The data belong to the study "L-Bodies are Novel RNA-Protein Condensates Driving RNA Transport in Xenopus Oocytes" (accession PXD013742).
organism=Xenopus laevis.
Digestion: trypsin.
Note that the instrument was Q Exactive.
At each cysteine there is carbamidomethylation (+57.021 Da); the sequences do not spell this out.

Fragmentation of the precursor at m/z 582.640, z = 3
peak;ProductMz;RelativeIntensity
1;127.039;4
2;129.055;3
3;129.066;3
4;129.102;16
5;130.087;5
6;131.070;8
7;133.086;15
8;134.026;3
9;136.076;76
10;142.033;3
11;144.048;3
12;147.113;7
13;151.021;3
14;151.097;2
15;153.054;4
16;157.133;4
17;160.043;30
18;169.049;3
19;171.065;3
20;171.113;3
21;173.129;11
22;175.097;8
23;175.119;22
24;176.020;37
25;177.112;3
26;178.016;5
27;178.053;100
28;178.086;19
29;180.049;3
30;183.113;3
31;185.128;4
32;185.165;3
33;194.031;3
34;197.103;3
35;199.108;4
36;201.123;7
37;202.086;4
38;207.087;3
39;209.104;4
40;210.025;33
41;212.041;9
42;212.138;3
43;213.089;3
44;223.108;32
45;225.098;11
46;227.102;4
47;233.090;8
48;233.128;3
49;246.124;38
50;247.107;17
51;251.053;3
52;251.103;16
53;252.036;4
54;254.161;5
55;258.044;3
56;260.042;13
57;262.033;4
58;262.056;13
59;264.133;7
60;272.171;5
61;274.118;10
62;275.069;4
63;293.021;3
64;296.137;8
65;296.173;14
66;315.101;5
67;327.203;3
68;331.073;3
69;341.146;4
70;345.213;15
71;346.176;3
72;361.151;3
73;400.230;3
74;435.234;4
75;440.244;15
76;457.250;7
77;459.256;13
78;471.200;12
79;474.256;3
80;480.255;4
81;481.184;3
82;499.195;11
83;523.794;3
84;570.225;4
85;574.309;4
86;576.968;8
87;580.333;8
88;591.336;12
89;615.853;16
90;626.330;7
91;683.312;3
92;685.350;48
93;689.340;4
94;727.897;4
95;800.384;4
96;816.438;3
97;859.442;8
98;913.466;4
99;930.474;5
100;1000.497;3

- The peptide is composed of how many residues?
  Peptide length = 15 residues.

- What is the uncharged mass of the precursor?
  With 1.00728 as the proton mass, (m/z − 1.00728) × 3 = 1744.898 Da.

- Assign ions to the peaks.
  175.119 y1 +R | 272.171 y2 +P | 435.234 y3 +Y | 591.336 y4 +R | 296.173 y4++ | 474.256 y8++ | 523.794 y9++ +V | 580.333 y10++ +L | 615.853 y11++ +A | 727.897 y13++ +SH | 254.161 y2-H2O | 574.309 y4-NH3 | 689.340 y5-NH3 | 859.442 y7-NH3 | 930.474 y8-NH3 | 274.118 b2-H2O | 361.151 b3-H2O | 499.195 b4-NH3 | 570.225 b5-NH3 | 683.312 b6-NH3 | 264.133 a2 | 576.968 precursor-NH3+++ | 296.137 int(SHA) | 136.076 imm. Y

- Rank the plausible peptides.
  QYSHALVAGIDRYPR
ID confidence: high

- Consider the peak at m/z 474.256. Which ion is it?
  The m/z 474.256 peak is y8++, meaning the last 8 residues (AGIDRYPR), charge 2+.

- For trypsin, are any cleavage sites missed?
  Total missed: 1 (after R12).

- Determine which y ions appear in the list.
  y1, y2, y3, y4, y8, y9, y10, y11 and y13.

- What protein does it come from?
  60S ribosomal protein L27 (rpl27.L, A0A1L8ETY8), residues 37 to 51; the same sequence is also encoded elsewhere (other genes: 1).